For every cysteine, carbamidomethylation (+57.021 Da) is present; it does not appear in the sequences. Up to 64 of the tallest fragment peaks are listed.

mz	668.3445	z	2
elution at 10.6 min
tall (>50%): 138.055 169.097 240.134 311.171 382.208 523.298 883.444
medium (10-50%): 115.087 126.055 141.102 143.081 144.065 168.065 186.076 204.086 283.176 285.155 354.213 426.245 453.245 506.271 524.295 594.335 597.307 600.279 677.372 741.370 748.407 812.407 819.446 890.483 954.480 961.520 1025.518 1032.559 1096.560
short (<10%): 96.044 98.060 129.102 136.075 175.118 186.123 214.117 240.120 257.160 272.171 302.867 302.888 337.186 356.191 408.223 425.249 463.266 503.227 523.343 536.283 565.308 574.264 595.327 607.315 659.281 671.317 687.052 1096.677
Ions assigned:
175.12 → y1 +R
272.17 → y2 +P
426.25 → y4 +PG
523.30 → y5 +P
594.34 → y6 +A
741.37 → y7 +M(+15.99)
812.41 → y8 +A
883.44 → y9 +A
954.48 → y10 +A
1025.52 → y11 +A
1096.56 → y12 +A
597.31 → y13++ +P
143.08 → b2 +AA
240.13 → b3 +P
311.17 → b4 +A
382.21 → b5 +A
453.25 → b6 +A
677.37 → y7-CH4SO
748.41 → y8-CH4SO
819.45 → y9-CH4SO
890.48 → y10-CH4SO
961.52 → y11-CH4SO
1032.56 → y12-CH4SO
565.31 → y13-CH4SO++
506.27 → b7-H2O
115.09 → a2
283.18 → a4
354.21 → a5
425.25 → a6
141.10 → internal AP-CO
169.10 → internal AP
214.12 → internal AAA
285.16 → internal AAAA
Best match: AAPAAAAAM(+15.99)APPGPR
ID confidence: 99%
Molecular formula: C57H94N18O17S
Share of listed intensity explained: 78%
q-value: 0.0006
Protein: Dihydrolipoyllysine-residue acetyltransferase component of pyruvate dehydrogenase complex, mitochondrial (Dlat, Q8BMF4)
Protein's organism: Mus musculus

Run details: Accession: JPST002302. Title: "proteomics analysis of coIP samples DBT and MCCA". Source species: Mus musculus. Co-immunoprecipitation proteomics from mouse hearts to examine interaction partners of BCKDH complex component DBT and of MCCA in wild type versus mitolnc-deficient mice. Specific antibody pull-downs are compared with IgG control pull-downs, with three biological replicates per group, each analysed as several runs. Sample details: genotype: wild type; treatment: IgG control pull-down. Peptides were produced with trypsin as the protease. How were the spectra acquired? On Q Exactive, using HCD.